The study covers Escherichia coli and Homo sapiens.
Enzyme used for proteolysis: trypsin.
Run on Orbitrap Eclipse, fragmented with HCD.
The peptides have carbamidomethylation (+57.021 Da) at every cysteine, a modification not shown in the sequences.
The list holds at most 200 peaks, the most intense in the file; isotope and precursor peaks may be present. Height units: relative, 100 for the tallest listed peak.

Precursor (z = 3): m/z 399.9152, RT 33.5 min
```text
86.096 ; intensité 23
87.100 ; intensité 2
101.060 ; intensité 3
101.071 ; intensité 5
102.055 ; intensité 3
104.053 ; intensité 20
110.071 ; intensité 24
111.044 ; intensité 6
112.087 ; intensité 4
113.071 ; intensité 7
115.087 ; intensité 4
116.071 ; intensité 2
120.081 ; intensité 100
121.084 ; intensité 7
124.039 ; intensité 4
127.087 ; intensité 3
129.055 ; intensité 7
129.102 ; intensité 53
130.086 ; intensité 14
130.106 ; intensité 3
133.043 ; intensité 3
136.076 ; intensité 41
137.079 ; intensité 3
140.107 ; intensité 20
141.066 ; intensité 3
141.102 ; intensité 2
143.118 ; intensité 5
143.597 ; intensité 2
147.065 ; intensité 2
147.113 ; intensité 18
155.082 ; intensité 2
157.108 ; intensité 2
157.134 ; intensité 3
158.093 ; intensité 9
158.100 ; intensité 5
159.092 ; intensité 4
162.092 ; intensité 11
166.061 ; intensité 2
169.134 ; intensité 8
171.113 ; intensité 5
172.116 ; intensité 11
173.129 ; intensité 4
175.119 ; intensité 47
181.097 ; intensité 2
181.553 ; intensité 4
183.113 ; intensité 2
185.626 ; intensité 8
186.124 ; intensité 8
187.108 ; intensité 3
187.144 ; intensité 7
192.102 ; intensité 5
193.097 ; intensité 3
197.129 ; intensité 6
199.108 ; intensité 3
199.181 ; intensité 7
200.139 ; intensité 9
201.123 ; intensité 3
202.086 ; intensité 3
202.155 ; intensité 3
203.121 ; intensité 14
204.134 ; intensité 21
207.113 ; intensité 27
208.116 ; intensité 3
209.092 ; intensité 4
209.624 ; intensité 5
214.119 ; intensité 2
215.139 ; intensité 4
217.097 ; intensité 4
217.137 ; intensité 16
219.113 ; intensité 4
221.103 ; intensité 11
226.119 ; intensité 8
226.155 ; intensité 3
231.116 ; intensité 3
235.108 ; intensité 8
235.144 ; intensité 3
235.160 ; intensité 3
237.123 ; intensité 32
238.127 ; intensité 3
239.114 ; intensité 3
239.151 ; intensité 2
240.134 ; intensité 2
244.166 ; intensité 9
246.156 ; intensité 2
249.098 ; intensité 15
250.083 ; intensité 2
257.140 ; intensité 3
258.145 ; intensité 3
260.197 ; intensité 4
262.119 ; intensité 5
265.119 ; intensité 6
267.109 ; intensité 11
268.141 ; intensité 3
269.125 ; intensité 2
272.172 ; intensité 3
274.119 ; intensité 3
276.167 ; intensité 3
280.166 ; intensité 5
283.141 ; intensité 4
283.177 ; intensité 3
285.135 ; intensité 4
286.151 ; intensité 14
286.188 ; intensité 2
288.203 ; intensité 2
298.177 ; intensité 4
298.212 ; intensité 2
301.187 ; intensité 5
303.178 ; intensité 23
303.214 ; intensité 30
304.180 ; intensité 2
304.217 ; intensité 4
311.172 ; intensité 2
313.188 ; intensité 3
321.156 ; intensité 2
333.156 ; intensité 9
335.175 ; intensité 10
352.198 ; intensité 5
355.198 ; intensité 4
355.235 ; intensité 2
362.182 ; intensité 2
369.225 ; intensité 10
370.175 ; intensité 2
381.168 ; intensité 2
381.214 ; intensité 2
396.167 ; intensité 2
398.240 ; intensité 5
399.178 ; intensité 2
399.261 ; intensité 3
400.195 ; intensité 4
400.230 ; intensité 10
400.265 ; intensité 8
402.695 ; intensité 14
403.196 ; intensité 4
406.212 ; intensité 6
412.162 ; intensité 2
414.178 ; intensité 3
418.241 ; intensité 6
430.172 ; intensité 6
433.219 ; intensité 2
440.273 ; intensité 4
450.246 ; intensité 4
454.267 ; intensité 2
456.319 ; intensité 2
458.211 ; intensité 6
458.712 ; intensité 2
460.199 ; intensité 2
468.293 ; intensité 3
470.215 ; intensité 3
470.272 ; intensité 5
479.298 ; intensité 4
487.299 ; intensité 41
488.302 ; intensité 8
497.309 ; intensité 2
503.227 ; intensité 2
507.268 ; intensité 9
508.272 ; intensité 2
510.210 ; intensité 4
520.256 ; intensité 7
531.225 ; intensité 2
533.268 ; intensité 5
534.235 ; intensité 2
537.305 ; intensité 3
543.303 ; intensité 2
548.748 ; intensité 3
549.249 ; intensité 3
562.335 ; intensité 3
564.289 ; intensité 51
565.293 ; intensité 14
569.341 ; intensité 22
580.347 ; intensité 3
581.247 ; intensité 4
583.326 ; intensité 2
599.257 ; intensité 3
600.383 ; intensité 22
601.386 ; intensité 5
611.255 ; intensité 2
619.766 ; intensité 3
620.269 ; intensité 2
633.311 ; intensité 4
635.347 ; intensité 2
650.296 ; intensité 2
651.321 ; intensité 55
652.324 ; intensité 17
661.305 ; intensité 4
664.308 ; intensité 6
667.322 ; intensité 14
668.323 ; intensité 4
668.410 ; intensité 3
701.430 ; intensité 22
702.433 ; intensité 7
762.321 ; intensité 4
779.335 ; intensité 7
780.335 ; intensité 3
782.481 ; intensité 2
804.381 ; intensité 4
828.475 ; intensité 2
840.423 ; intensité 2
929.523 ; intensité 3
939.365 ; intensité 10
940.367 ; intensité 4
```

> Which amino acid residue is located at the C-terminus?
Arginine (R).

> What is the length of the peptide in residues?
Residue count: 10.

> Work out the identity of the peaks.
m/z 175.119: y1 +R
m/z 303.178: y2 +Q
m/z 487.299: y3 +K(prop)
m/z 600.383: y4 +L
m/z 701.430: y5 +T
m/z 200.139: b2 +AK
m/z 301.187: b3 +T
m/z 398.240: b4 +P
m/z 497.309: b5 +V
m/z 157.108: y1-H2O
m/z 158.093: y1-NH3
m/z 286.151: y2-NH3
m/z 470.272: y3-NH3
m/z 440.273: y7-H2O^2
m/z 183.113: b2-NH3
m/z 283.177: b3-H2O
m/z 381.214: b4-NH3
m/z 479.298: b5-H2O
m/z 580.347: b6-H2O
m/z 86.096: L/I immonium
m/z 101.071: Q immonium
m/z 112.087: R-NH3 immonium
m/z 87.100: L/I immonium isotope
m/z 304.180: y2 isotope
m/z 488.302: y3 isotope
m/z 601.386: y4 isotope
m/z 702.433: y5 isotope

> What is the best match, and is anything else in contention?
AKTPVTLK(prop)QR
Confidence in the match: 0.90

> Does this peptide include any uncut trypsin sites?
1 left uncut: after K2.

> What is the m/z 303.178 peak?
The peak at m/z 303.178 is assigned to y2, which represents the last 2 residues (QR), charge 1+.